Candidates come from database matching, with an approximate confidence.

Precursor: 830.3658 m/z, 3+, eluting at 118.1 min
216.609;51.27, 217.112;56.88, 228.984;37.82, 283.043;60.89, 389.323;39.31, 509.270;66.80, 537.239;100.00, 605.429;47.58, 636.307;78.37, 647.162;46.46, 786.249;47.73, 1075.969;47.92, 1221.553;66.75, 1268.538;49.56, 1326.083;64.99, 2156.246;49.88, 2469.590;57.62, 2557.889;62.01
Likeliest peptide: HGDNIVNESC(cam)AAC(cam)FYLESQFK (prob. 60%)
Observed mass: 2488.076 Da
What each peak is: y4 = 509.270 | b5 = 537.239 | b6 = 636.307 | y9 = 1221.553

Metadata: Species: Sparus aurata. Sample details: material: liver; trial: net handling; time: 45 days. Protein cleavage by trypsin. The instrument used was Q Exactive.